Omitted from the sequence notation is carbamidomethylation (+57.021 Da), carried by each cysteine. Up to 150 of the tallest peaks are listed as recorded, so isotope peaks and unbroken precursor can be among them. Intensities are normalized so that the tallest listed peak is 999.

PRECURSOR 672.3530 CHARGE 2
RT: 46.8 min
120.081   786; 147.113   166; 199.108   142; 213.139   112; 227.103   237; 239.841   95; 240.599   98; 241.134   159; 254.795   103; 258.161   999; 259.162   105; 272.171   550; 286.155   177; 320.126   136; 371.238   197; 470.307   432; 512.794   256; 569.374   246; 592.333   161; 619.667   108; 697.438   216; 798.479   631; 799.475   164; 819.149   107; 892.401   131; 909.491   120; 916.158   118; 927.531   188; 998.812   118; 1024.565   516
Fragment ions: 272.171: y2, 371.238: y3, 470.307: y4, 569.374: y5, 697.438: y6, 798.479: y7, 927.531: y8, 1024.565: y9, 512.794: y9^2, 320.126: b3, 199.108: int(PE-28), 227.103: int(PE), 120.081: Imm-F
Best match: FGDPETQVVVPR
Est. probability: 99%
Mods: none | Elemental formula: C60H94N16O19 | Mass error: +2.5 ppm | Bond coverage: 8 of 11 | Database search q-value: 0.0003 | Protein: Phosphoribosylamine--glycine ligase (purD, D4PBI2) | Location: 288-299 | Protein's organism: Bacillus amyloliquefaciens

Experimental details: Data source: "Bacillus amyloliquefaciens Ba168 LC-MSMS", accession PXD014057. The analysed material came from Bacillus amyloliquefaciens. Experimental condition: strain: Ba168 (CGMCC 6462); material: culture supernatant proteins; medium: inorganic nitrogen medium (glucose, ammonium sulfate); time: 72 h; extract: ammonium sulfate precipitate, tryptic digest. Proteins were proteolysed with trypsin. The experiment used Q Exactive as its mass spectrometer.